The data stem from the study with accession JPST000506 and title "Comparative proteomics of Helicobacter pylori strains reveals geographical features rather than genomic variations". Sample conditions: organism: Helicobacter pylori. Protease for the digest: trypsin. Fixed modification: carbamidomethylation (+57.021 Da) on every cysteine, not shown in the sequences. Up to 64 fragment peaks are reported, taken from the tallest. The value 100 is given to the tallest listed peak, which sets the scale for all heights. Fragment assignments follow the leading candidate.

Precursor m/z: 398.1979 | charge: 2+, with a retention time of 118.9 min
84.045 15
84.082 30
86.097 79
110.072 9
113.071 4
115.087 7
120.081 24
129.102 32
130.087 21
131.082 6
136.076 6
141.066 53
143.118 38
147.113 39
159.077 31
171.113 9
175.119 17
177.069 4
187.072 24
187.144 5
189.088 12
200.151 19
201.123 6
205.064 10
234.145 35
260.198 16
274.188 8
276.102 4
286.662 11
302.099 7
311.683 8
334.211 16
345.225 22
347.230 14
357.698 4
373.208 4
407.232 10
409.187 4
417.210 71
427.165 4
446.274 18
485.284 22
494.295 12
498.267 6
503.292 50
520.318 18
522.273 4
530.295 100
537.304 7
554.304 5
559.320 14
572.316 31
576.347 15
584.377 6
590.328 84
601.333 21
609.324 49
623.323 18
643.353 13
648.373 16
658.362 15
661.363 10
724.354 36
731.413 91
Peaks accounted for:
  147.113 y1+ +K
  234.145 y2+ +S
  347.230 y3+ +I
  494.295 y4+ +F
  609.324 y5+ +D
  724.354 y6+ +D
  187.072 b2+ +AD
  302.099 b3+ +D
  129.102 y1-H2O+
  130.087 y1-NH3+
  159.077 a2+
  84.082 K-NH3 immonium
  86.097 L/I immonium
  120.081 F immonium
Match: ADDFISK (confidence 99%)
Mods: none
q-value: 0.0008
From protein: Chemotaxis protein CheV1 (cheV1, O24864)
Protein positions: 298-304
Measured neutral mass: 794.381 Da